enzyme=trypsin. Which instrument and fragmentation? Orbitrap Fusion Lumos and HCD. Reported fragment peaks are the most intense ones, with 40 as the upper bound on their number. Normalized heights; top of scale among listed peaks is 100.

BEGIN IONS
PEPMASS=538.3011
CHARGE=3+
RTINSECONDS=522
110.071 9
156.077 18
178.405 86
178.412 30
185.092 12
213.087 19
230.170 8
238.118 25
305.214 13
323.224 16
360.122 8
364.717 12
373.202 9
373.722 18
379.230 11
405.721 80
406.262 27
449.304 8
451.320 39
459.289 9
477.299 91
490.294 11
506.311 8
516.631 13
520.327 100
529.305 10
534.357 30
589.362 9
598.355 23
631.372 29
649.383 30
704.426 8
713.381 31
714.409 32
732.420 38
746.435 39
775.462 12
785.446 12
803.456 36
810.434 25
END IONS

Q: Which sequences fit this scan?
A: [+304.2071]-TAPGTAPDM[+15.9949]K[+304.2071] - 99%

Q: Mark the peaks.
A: 477.299 -> b2 | 405.721 -> y4++ | 451.320 -> y1 | 746.435 -> y4-CH4SO | 732.420 -> b5 | 803.456 -> b6 | 714.409 -> b5-H2O | 713.381 -> y3 | 534.357 -> y2-CH4SO | 649.383 -> y3-CH4SO | 631.372 -> b4 | 406.262 -> b1 | 810.434 -> y4 | 598.355 -> y2 | 213.087 -> int. PD | 373.722 -> y4-CH4SO++ | 305.214 -> whole tag | 775.462 -> a6 | 785.446 -> b6-H2O | 185.092 -> int. PD-CO | 459.289 -> b2-H2O | 704.426 -> a5 | 360.122 -> int. PDM[+15.9949] | 449.304 -> a2

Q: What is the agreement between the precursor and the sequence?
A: Theoretical m/z 538.3002; mass error +1.7 ppm.

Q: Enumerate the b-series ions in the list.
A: b1, b2, b4, b5 and b6.